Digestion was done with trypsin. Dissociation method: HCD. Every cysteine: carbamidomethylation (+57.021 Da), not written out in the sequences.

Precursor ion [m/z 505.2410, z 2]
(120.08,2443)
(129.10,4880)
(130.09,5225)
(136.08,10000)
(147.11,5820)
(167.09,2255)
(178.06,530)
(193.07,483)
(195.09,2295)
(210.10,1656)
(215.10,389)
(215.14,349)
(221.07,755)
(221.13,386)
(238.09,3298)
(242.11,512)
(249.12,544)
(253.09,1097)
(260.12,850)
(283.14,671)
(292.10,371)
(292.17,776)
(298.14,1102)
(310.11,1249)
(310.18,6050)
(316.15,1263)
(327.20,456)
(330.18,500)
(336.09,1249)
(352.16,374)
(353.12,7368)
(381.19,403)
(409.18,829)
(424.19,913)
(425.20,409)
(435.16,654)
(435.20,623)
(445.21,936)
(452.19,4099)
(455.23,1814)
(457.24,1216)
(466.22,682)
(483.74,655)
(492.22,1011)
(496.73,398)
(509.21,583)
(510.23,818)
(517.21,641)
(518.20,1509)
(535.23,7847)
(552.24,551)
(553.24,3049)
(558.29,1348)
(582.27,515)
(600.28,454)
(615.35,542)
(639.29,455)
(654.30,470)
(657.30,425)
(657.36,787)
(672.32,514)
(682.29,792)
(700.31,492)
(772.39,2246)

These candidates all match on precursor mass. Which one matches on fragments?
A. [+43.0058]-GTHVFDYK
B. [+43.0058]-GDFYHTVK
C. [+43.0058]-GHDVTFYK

C
How many b and y ions match? 5 for A, 2 for B and 12 for C.

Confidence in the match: 0.99
Fragment ions: 136.08 [imm Y], 535.23 [b5-H2O], 353.12 [b3], 310.18 [y2], 147.11 [y1], 130.09 [y1-NH3], 129.10 [y1-H2O], 452.19 [b4], 238.09 [b2], 553.24 [b5], 120.08 [imm F], 772.39 [y6], 455.23 [y7++], 210.10 [a2], 558.29 [y4], 316.15 [DVT internal], 457.24 [y3], 298.14 [DVT-H2O internal], 253.09 [HD internal], 424.19 [a4], 682.29 [b6-H2O], 657.36 [y5], 292.17 [y2-H2O], 249.12 [TF internal], 700.31 [b6], 496.73 [p-NH3++], 215.10 [DV internal], 221.13 [TF-CO internal], 352.16 [HDV internal]